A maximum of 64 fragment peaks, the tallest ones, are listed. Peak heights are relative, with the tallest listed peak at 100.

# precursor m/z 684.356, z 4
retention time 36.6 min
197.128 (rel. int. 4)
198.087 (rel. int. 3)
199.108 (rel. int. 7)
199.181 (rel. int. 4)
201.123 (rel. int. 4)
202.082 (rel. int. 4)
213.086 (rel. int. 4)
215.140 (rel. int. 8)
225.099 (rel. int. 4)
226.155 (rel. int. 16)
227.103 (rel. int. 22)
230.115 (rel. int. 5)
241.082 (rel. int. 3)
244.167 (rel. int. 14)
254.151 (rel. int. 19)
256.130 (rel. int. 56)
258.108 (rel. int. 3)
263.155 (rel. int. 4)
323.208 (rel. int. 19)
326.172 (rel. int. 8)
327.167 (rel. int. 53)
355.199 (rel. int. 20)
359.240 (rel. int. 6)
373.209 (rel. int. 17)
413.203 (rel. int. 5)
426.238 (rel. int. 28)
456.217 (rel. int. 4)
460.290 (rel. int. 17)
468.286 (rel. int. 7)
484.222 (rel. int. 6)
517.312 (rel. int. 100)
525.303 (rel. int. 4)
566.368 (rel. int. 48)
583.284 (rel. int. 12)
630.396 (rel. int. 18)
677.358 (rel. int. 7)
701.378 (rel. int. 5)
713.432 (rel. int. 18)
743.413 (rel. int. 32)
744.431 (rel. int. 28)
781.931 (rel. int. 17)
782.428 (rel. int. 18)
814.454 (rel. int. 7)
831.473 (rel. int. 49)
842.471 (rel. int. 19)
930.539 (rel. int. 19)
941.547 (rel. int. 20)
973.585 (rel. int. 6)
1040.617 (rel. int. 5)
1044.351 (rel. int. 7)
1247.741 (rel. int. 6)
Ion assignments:
ion	m/z
y3 +IAR	359.240
y4 +T	460.290
y5 +G	517.312
y6 +L	630.396
y7 +N	744.431
y8 +S	831.473
y9 +V	930.539
b4	373.209
y8-NH3	814.454
b3-H2O	254.151
b4-H2O	355.199
b5-H2O	468.286
a3	244.167
Shortlist:
#1 GTITIQDTGIGM(+15.99)TQEELVSNLGTIAR - 90%
Chemical formula: C114H196N32O43S
Backbone bonds with an ion: 8 of 25
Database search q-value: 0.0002
Protein match: Heat shock protein 75 kDa, mitochondrial (TRAP1, Q12931)
Location: 152-177

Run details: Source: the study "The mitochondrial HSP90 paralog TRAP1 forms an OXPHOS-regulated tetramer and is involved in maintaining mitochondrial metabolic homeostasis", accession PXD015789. Source organism: Homo sapiens. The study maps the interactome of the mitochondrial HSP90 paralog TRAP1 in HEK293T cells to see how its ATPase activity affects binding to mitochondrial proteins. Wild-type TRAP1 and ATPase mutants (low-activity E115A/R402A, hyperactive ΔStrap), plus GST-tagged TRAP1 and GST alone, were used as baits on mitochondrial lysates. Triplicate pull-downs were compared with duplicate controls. Sample conditions: strain: HEK293T; material: mitochondrial lysate pull-down; treatment: bait: TRAP1 E115A/R402A (low ATPase). Protease for the digest: trypsin. Data were collected with HCD fragmentation on Q Exactive.